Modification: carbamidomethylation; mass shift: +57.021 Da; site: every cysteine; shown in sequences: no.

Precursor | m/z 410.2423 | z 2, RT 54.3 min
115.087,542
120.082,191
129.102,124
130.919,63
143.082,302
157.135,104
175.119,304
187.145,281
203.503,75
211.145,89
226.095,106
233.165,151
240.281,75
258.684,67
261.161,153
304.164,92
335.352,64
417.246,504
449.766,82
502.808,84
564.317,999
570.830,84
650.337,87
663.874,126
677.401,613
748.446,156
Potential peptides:
- AALFLER	confident, 99%
Mods: none
Elemental formula: C38H62N10O10
Calculated mass: 818.4650 Da
Backbone bonds with an ion: 6 of 6
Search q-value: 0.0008
Neutral mass: 818.470 Da
Order not fixed by the main ion series: none
Ion assignments:
  115.087 a2
  120.082 imm. F
  143.082 b2
  175.119 y1
  233.165 internal-LF-CO
  261.161 internal-LF
  304.164 y2
  417.246 y3
  564.317 y4
  677.401 y5
  748.446 y6

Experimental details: Species listed for the study: Anolis carolinensis and Pogona vitticeps. Experimental condition: material: back skin. enzyme=trypsin. The peptide ions were fragmented by HCD; the mass spectrometer was Orbitrap Exploris 480.